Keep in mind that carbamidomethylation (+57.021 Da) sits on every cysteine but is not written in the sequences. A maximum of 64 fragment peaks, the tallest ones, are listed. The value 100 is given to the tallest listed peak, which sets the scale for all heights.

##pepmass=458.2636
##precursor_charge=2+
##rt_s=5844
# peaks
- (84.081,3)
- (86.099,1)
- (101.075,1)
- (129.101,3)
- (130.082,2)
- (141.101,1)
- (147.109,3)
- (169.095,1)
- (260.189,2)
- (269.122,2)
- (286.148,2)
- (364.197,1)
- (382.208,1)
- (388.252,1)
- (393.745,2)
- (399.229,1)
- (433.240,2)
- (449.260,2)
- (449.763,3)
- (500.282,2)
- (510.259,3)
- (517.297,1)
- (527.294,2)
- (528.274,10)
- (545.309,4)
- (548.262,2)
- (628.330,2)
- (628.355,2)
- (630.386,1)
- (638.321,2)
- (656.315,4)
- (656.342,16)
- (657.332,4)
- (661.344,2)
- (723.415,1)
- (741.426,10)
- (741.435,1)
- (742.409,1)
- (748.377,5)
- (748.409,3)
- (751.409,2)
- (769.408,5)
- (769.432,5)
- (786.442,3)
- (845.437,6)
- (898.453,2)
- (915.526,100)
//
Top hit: ERLEQLK (confidence 70%); alternatively ERIEQLK (confidence 30%)
These differ only by I and L, which have the same mass.
Ion assignments, assuming the first:
  84.081 imm K-NH3
  86.099 imm L/I
  129.101 y1-H2O
  269.122 b2-NH3
  286.148 b2
  382.208 b3-NH3
  388.252 y3
  393.745 y6++
  399.229 b3
  449.260 precursor-H2O++
  449.763 precursor-H2O++ iso1
  500.282 a4
  510.259 b4-H2O
  517.297 y4
  527.294 int(RLEQ)
  528.274 b4
  630.386 y5
  638.321 b5-H2O
  656.342 b5
  741.426 a6
  751.409 b6-H2O
  769.432 b6
  915.526 precursor

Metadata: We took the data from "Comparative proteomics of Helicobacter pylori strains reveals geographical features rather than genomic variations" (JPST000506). Sample details: organism: Helicobacter pylori. Enzyme used for proteolysis: trypsin.